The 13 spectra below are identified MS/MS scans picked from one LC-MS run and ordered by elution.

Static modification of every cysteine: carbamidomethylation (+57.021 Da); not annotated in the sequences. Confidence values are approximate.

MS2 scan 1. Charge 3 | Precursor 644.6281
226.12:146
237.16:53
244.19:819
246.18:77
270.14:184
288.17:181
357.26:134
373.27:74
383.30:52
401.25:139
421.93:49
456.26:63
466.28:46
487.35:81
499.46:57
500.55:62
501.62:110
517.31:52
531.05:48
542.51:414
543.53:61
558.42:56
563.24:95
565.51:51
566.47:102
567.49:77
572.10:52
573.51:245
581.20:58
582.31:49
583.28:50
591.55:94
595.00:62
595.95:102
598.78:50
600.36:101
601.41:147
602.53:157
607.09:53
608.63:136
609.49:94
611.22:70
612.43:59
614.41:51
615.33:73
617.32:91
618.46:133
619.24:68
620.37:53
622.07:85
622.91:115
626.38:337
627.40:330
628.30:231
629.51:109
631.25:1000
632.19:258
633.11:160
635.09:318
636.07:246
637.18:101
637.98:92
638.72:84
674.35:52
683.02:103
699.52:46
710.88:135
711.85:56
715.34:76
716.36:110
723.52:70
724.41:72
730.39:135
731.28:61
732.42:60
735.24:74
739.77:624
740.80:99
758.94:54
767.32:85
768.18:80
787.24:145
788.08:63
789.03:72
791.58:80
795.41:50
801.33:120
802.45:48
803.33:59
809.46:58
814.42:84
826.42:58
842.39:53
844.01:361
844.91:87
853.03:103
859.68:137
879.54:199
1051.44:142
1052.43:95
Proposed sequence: DGQDTQASQAEADQQLAR
Match confidence: 99%
PTMs: none
Matched intensity: 22%
Neutral mass: 1930.862 Da
Residues the ladder does not order: D1-D4, Q6-A7, Q9-E11
Annotated peaks: 244.19 y4²⁺ | 246.18 y2 | 401.25 y7²⁺ | 487.35 y4 | 501.62 b10²⁺ or y9²⁺ | 517.31 b5 | 565.51 y10²⁺ | 566.47 b11²⁺ | 615.33 y5 | 638.72 precursor-H2O³⁺ | 716.36 b7 | 730.39 y6 | 731.28 y6 iso1 | 758.94 y14²⁺ | 787.24 b15²⁺ | 801.33 y7 | 802.45 y7 iso1 | 803.33 b8 | 844.01 b16²⁺ | 879.54 b17²⁺

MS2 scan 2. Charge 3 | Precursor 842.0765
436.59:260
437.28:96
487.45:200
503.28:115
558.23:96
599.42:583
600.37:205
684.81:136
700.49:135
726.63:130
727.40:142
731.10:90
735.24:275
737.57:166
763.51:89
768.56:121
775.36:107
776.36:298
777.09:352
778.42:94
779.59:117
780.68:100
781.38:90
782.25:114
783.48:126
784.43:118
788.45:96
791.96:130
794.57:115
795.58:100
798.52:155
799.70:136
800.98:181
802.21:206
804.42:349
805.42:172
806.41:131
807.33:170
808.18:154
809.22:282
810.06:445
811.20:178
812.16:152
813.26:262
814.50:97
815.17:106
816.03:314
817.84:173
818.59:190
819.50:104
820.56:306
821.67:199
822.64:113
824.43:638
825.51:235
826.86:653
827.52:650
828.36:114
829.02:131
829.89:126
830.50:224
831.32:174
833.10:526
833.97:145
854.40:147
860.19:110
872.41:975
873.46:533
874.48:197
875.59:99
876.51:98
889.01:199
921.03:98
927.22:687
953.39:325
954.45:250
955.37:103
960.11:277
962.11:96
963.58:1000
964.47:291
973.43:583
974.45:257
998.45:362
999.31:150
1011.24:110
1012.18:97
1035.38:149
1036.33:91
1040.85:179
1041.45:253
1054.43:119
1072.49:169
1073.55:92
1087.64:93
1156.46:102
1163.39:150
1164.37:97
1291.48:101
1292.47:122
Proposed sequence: KEELVPSEEDPQAVTPGSQGPSSR
Match confidence: 90%
PTMs: none
Matched intensity: 28%
Neutral mass: 2523.208 Da
Residues the ladder does not order: K1-V5, P6-S7, P11-A13, G17-Q19, G20-R24
Annotated peaks: 503.28 y5 | 599.42 b5 | 600.37 b5 iso1 | 684.81 y14²⁺ | 775.36 y8 | 776.36 b14²⁺ | 783.48 b7 | 826.86 b15²⁺ | 872.41 y9 | 873.46 y9 iso1 | 963.58 y19²⁺ | 973.43 y10 | 974.45 y10 iso1 | 1041.45 b9 | 1072.49 y11 | 1073.55 y11 iso1 | 1156.46 b10

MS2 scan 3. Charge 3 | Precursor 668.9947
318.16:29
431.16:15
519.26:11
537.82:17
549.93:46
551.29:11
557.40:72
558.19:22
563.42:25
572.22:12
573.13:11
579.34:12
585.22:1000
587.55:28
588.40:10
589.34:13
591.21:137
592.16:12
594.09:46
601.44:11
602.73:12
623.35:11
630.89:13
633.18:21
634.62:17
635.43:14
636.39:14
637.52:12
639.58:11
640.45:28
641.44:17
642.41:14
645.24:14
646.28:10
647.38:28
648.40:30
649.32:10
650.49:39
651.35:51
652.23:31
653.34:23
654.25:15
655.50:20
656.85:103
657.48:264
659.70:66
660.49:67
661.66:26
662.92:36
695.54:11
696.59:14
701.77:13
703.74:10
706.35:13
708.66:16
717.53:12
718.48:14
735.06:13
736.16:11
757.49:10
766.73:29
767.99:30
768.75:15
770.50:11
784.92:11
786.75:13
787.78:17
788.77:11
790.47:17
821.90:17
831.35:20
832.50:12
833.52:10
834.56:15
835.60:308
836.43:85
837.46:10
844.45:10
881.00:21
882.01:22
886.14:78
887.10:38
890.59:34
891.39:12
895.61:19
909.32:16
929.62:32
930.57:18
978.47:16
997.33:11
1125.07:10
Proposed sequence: FSTPGVRGEGPDVDM(+15.99)SLPK
Match confidence: 99%
PTMs: oxidation on M15
Matched intensity: 44%
Neutral mass: 2003.962 Da
Residues the ladder does not order: P4-V13, D14-K19
Annotated peaks: 318.16 b3-H2O | 585.22 y17-H2O³⁺ | 591.21 y5 or y17³⁺ | 650.49 b13²⁺ | 835.60 y16²⁺ | 886.14 y17²⁺ | 929.62 y18²⁺

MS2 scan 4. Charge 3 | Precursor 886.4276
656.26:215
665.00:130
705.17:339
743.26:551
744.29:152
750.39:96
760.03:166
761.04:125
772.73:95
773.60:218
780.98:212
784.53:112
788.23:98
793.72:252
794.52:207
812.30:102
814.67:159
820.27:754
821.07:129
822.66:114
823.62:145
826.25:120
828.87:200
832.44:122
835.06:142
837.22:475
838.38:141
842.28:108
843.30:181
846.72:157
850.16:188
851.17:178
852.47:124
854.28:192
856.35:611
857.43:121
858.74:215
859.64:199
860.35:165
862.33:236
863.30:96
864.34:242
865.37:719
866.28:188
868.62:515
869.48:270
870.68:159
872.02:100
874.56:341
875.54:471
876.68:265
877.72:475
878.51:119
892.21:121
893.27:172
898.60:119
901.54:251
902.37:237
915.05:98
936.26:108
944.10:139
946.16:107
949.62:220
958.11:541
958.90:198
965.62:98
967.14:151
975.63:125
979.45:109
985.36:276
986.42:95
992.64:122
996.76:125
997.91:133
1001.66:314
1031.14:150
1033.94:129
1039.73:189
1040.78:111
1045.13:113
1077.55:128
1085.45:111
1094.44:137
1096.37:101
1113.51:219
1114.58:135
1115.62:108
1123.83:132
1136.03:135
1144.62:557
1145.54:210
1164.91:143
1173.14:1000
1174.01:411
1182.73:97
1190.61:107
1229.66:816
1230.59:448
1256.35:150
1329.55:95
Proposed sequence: AQLGPLQQHLQDSQQEISSM(+15.99)QM(+15.99)K
Match confidence: 99%
PTMs: oxidation on M20 and oxidation on M22
Matched intensity: 36%
Neutral mass: 2656.261 Da
Residues the ladder does not order: A1-Q2, P5-L6, Q8-D12, S13-Q14, M20-Q21
Annotated peaks: 656.26 y5 | 665.00 y11²⁺ | 743.26 y6 | 744.29 y6 iso1 | 820.27 y21³⁺ | 837.22 b15²⁺ | 856.35 y7 | 857.43 y7 iso1 | 901.54 b16²⁺ | 958.11 b17²⁺ | 975.63 y16²⁺ | 985.36 y8 | 986.42 y8 iso1 | 1001.66 b18²⁺ | 1039.73 y17²⁺ | 1045.13 b19²⁺ | 1113.51 y9 | 1114.58 y9 iso1 | 1144.62 y19²⁺ | 1173.14 y20²⁺ | 1182.73 b21²⁺ | 1229.66 y21²⁺ | 1256.35 b22²⁺ | 1329.55 b12

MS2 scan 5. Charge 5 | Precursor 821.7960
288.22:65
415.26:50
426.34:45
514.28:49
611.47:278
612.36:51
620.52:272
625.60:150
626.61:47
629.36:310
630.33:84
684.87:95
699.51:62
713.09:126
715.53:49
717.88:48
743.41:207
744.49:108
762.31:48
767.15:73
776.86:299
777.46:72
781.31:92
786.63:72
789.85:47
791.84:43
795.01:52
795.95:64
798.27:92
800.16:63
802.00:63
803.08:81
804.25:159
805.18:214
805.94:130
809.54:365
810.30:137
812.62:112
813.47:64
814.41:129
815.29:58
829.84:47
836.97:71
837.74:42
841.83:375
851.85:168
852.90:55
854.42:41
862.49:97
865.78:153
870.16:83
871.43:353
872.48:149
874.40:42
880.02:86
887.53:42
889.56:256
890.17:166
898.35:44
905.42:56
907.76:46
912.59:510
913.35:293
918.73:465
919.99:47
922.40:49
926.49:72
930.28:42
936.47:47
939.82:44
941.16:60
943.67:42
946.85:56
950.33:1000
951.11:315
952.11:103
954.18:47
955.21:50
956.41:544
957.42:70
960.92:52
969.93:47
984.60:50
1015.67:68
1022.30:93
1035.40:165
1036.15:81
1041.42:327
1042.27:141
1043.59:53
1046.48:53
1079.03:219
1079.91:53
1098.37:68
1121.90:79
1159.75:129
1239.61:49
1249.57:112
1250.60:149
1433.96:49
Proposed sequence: IVACASYKPDKEESSSGSSHAVM(+15.99)DISLPTGIGANPEDLR
Match confidence: 90%
PTMs: oxidation on M23
Matched intensity: 35%
Neutral mass: 4103.944 Da
Residues the ladder does not order: I1-D24, P28-T29, G30-I31, P35-D37, L38-R39
Annotated peaks: 288.22 y2 | 514.28 y4-H2O | 620.52 y12²⁺ | 629.36 y5 | 630.33 y5 iso1 | 743.41 y6 | 744.49 y6 iso1 | 776.86 y15²⁺ | 814.41 y7 | 815.29 y7 iso1 | 851.85 b24³⁺ | 854.42 y8-NH3 | 871.43 y8 | 872.48 y8 iso1 | 889.56 b25³⁺ | 918.73 b26³⁺ | 956.41 b27³⁺ | 1022.30 b29³⁺ | 1041.42 y10 | 1042.27 y10 iso1 | 1079.03 b31³⁺ | 1159.75 b34³⁺ | 1239.61 y12

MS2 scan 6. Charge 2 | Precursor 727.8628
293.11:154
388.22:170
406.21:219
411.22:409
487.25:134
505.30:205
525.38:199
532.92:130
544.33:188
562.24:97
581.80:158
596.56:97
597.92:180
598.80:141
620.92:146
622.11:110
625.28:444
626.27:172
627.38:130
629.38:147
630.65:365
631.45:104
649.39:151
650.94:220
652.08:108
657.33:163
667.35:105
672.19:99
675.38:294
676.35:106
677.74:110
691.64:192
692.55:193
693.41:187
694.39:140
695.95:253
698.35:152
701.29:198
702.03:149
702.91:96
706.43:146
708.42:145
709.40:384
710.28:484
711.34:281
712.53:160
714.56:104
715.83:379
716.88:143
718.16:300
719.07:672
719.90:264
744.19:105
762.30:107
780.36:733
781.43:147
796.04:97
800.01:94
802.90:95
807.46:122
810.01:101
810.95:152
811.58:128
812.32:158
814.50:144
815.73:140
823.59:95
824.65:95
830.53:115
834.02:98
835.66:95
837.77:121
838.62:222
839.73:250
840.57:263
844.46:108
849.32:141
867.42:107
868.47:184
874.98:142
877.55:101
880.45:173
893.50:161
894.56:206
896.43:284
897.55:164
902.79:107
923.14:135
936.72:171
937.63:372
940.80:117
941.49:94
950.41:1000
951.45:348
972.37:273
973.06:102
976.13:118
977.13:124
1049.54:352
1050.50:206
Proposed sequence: EYIVGLSM(+15.99)EIER
Match confidence: 99%
PTMs: oxidation on M8
Matched intensity: 27%
Neutral mass: 1453.711 Da
Residues the ladder does not order: E1-Y2, S7-R12
Annotated peaks: 293.11 b2 | 388.22 b3-H2O | 406.21 b3 | 487.25 b4-H2O | 505.30 b4 | 544.33 b5-H2O | 562.24 b5 | 657.33 b6-H2O | 675.38 b6 | 719.07 precursor-H2O²⁺ | 780.36 y6 | 781.43 y6 iso1 | 893.50 y7 | 950.41 y8 | 951.45 y8 iso1 | 1049.54 y9 | 1050.50 y9 iso1

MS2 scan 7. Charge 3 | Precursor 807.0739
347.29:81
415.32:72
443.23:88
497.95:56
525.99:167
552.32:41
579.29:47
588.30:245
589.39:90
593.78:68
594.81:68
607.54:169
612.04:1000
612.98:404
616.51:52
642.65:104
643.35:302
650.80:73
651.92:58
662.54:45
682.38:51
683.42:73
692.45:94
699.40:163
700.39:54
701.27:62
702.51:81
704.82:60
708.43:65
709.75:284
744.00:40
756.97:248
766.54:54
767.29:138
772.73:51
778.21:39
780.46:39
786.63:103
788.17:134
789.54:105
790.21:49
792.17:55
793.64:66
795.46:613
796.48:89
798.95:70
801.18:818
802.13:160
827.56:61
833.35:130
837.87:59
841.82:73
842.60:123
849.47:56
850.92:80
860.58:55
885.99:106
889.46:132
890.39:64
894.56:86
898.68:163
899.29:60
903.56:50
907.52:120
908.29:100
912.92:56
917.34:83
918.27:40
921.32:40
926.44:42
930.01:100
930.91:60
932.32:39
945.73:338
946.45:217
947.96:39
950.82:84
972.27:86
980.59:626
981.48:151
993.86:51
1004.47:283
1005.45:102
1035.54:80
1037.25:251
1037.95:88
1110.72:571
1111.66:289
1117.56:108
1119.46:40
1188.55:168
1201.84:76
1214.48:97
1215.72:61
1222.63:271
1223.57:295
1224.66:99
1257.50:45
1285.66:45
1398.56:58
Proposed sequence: QAFITAQNHGYALDSTLPTGWK
Match confidence: 99%
PTMs: none
Matched intensity: 34%
Neutral mass: 2418.200 Da
Residues the ladder does not order: Q1-A2, Q7-H9, G10-Y11, S15-T16, P18-K22
Annotated peaks: 347.29 b3 | 443.23 b4-NH3 | 588.30 y5 | 589.39 y5 iso1 | 594.81 y11²⁺ | 683.42 y6-H2O | 699.40 b13-H2O²⁺ | 701.27 y6 | 704.82 y13²⁺ | 708.43 b13²⁺ | 756.97 b14-H2O²⁺ | 801.18 precursor-H2O³⁺ | 889.46 y8 | 890.39 y8 iso1 | 894.56 y16²⁺ | 907.52 b17-H2O²⁺ | 930.01 y17²⁺ | 980.59 y18²⁺ | 1004.47 y9 | 1005.45 y9 iso1 | 1037.25 y19²⁺ | 1110.72 y20²⁺ | 1117.56 y10 | 1188.55 y11

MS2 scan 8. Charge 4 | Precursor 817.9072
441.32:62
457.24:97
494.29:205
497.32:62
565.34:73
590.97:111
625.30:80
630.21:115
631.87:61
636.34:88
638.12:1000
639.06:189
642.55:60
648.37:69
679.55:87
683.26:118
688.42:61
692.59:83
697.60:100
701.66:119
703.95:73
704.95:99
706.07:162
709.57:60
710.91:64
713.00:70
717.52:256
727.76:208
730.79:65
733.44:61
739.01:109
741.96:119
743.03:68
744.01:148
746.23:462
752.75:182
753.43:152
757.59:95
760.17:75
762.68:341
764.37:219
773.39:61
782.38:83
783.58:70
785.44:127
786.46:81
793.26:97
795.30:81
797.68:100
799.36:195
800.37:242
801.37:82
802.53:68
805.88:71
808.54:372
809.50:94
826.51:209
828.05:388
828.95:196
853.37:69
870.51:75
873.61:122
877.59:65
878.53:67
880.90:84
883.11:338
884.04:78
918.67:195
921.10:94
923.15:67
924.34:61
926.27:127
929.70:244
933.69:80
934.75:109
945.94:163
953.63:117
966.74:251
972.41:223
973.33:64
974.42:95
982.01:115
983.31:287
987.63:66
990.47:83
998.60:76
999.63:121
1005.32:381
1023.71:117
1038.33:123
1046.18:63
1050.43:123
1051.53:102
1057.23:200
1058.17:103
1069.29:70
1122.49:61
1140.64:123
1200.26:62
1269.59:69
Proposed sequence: VGVVQYSHEGTFEAIQLDDERINSLSSFK
Match confidence: 99%
PTMs: none
Matched intensity: 24%
Neutral mass: 3267.600 Da
Residues the ladder does not order: V1-V3, V4-S7, G10-F12, E20-I22, N23-K29
Annotated peaks: 590.97 y10²⁺ | 648.37 y11²⁺ | 706.07 y12²⁺ | 717.52 b13²⁺ | 733.44 b7 | 762.68 y13²⁺ | 764.37 y7-H2O | 782.38 y7 | 826.51 y14²⁺ | 870.51 b8 | 873.61 b16²⁺ | 878.53 y8-NH3 | 883.11 y15²⁺ | 918.67 y16²⁺ | 983.31 y17²⁺ | 987.63 b18²⁺ | 999.63 b9 | 1005.32 y26³⁺ | 1200.26 y21²⁺

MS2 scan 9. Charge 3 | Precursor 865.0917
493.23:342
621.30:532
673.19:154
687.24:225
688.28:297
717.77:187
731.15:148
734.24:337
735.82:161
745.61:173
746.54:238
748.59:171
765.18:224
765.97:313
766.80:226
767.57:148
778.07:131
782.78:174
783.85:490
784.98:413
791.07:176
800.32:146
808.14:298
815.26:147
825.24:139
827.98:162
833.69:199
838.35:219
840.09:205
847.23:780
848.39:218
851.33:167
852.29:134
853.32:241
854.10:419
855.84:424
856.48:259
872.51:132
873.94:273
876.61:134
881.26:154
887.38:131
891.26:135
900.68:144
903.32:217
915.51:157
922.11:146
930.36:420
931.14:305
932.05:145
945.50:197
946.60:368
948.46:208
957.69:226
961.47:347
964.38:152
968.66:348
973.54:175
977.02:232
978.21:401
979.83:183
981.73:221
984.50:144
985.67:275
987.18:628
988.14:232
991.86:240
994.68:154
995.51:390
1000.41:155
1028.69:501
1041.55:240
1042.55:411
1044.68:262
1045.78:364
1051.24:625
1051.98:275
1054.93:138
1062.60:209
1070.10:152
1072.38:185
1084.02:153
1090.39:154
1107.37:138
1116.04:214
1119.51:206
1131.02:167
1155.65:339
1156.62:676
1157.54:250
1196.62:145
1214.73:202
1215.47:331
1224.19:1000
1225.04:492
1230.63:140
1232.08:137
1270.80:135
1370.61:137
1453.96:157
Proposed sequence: EIDQTPYKQEIDATNLIQCWK
Match confidence: 99%
PTMs: only the fixed ones
Matched intensity: 22%
Neutral mass: 2592.253 Da
Residues the ladder does not order: E1-A13, N15-L16
Annotated peaks: 493.23 y3 | 621.30 y4 | 734.24 y5 | 847.23 b7 or y6 | 873.94 y14²⁺ or b15²⁺ | 930.36 b16²⁺ | 961.47 y7 | 987.18 b17²⁺ | 1051.24 b18²⁺ | 1062.60 y8 | 1131.02 b19²⁺ | 1224.19 b20²⁺

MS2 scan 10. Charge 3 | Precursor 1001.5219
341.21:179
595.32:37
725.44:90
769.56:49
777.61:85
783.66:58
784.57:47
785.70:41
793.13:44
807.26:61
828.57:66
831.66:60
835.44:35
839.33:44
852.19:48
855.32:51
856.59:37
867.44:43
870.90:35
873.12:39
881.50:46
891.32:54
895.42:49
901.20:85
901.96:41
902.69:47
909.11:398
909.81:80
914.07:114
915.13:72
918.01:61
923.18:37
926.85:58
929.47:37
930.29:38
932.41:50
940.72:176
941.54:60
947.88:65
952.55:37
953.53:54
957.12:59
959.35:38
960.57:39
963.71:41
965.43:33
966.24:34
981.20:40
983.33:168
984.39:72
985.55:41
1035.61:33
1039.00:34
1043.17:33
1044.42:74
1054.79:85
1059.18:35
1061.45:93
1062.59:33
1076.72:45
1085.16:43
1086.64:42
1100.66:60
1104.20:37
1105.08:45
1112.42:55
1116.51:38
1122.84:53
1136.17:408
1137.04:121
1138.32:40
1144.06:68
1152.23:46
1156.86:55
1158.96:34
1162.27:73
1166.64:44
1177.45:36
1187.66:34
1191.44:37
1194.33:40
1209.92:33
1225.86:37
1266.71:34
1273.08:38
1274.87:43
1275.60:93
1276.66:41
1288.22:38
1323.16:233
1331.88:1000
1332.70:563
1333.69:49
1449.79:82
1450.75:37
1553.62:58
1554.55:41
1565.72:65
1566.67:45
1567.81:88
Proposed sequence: TVHSEQAVFDIYYPTEQVTIQVLPPK
Match confidence: 90%
PTMs: none
Matched intensity: 28%
Neutral mass: 3001.544 Da
Residues the ladder does not order: T1-Y13, P14-E16, Q17-V18, T19-V22, P24-K26
Annotated peaks: 341.21 y3 | 725.44 y13²⁺ | 777.61 b13²⁺ | 895.42 y8 | 940.72 b16²⁺ | 1054.79 b18²⁺ | 1275.60 b22²⁺ | 1323.16 b23-NH3²⁺ or b23-H2O²⁺ | 1331.88 b23²⁺ | 1449.79 y13 | 1450.75 y13 iso1 | 1553.62 b13 | 1554.55 b13 iso1

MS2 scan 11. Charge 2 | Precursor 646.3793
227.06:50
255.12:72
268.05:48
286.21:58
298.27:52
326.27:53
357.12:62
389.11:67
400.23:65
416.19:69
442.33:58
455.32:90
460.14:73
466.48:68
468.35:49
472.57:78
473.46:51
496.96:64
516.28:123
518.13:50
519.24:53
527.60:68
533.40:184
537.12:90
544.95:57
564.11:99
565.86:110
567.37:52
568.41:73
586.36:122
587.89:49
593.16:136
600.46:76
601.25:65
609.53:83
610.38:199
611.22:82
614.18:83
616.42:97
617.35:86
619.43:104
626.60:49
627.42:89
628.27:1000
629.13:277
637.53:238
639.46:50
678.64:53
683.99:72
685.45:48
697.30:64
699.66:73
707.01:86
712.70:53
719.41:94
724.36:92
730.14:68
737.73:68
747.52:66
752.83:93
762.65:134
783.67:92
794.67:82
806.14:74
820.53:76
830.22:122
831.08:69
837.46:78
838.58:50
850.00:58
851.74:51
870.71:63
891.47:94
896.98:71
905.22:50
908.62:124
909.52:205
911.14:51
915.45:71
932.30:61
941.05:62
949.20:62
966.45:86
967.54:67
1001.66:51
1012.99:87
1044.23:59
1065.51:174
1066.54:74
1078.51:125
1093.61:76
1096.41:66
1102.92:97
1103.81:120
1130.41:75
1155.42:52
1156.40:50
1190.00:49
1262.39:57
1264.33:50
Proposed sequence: ILVELSTFLEK
Match confidence: 90%
PTMs: none
Matched intensity: 15%
Neutral mass: 1290.744 Da
Residues the ladder does not order: S6-F8, L9-K11
Annotated peaks: 227.06 b2 | 298.27 a3 | 326.27 b3 | 389.11 y3 | 455.32 b4 | 519.24 y4-NH3 | 533.40 y9²⁺ | 568.41 b5 | 627.42 a6 | 724.36 y6 | 837.46 y7 | 838.58 y7 iso1 | 966.45 y8 | 967.54 y8 iso1 | 1065.51 y9 | 1066.54 y9 iso1

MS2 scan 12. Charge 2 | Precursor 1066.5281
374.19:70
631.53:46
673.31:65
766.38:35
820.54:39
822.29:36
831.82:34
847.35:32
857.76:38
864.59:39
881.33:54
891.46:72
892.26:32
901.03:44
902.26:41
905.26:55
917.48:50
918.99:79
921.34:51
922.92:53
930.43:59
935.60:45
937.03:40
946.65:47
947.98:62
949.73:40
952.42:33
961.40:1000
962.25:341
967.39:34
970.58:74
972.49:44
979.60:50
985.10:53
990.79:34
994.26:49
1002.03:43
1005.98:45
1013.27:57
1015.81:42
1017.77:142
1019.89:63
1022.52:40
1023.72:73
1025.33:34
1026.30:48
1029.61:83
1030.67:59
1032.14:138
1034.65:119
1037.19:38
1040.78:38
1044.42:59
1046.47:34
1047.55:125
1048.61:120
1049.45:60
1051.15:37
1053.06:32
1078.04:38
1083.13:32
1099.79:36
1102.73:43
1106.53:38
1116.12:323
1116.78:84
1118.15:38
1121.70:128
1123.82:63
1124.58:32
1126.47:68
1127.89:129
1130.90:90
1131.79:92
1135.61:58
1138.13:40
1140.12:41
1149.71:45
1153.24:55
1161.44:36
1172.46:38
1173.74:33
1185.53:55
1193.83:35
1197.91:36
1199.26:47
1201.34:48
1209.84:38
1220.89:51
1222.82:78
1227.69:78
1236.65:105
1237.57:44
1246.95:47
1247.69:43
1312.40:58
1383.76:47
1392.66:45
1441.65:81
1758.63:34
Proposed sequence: LAQAM(+15.99)M(+15.99)AFSTDLFSLVAQR
Match confidence: 90%
PTMs: oxidation on M5 and oxidation on M6
Matched intensity: 8%
Neutral mass: 2131.042 Da
Residues the ladder does not order: L1-A7, T10-L12, S14-V16, A17-R19
Annotated peaks: 374.19 y3 | 673.31 y6 | 820.54 y7 | 1131.79 y10-H2O | 1149.71 y10 | 1236.65 y11 | 1237.57 y11 iso1 | 1383.76 y12 | 1441.65 b13-H2O

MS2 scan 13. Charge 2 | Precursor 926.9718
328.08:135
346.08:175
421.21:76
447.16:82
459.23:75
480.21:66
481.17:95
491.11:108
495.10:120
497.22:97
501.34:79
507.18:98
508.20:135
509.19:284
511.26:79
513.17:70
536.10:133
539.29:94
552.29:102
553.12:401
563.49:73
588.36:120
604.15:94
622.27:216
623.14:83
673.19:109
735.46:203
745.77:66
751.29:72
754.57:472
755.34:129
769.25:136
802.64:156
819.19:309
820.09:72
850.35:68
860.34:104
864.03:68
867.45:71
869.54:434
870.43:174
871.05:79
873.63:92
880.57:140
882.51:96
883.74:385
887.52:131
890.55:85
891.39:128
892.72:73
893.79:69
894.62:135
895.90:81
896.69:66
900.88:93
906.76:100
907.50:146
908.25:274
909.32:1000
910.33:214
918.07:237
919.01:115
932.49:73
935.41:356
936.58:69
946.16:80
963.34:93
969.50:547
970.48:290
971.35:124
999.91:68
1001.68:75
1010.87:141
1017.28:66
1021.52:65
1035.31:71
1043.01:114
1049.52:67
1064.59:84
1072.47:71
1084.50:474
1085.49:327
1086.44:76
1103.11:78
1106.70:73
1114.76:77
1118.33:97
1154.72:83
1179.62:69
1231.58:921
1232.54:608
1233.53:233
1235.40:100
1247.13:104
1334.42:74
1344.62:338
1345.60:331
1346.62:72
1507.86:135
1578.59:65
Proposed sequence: DTEYLFDSFFSLIKK
Match confidence: 99%
PTMs: none
Matched intensity: 46%
Neutral mass: 1851.929 Da
Residues the ladder does not order: none
Annotated peaks: 328.08 b3-H2O | 346.08 b3 | 481.17 a4 | 491.11 b4-H2O | 501.34 y4 | 509.19 b4 | 588.36 y5 | 604.15 b5-H2O | 622.27 b5 | 623.14 b5 iso1 | 735.46 y6 | 751.29 b6-H2O | 754.57 y12²⁺ | 769.25 b6 | 819.19 y13²⁺ | 869.54 y14²⁺ | 882.51 y7 | 918.07 precursor-H2O²⁺ | 969.50 y8 | 970.48 y8 iso1 | 1084.50 y9 | 1085.49 y9 iso1 | 1118.33 b9 | 1231.58 y10 | 1232.54 y10 iso1 | 1334.42 b11-H2O | 1344.62 y11 | 1345.60 y11 iso1 | 1507.86 y12 | 1578.59 b13

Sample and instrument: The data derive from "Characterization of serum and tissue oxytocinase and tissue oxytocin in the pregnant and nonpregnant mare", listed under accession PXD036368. Sample species: Equus caballus. Digest: trypsin. Note that the instrument was Orbitrap Fusion. Fragment m/z values are accurate only to about 0.5.